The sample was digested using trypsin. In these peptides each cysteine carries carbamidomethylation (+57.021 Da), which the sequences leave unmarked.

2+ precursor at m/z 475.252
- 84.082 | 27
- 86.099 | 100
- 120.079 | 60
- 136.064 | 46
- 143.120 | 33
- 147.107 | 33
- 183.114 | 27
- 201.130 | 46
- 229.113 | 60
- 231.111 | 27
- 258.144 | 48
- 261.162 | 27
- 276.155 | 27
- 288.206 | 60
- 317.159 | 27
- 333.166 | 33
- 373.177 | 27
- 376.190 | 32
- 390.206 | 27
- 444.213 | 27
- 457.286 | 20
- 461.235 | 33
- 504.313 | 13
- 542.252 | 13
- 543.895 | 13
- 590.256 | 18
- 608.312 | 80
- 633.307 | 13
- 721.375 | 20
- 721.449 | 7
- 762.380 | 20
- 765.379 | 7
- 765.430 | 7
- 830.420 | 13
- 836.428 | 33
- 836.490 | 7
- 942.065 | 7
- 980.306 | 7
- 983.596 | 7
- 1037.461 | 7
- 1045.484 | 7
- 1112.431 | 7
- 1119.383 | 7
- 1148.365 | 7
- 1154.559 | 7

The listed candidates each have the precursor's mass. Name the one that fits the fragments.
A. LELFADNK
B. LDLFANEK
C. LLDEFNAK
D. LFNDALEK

It is B, LDLFANEK. b and y ions with a match: 4 for A, 8 for B, 3 for C and 4 for D.

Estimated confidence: 99%
Annotation: y1 = 147.107; y2 = 276.155; y3 = 390.206; y4 = 461.235; y5 = 608.312; y6 = 721.375; y7 = 836.428; b2 = 229.113; y2-H2O = 258.144; y3-NH3 = 373.177; y4-NH3 = 444.213; a2 = 201.130; LF internal = 261.162; DLF internal = 376.190; K-NH3 immonium = 84.082; L/I immonium = 86.099; F immonium = 120.079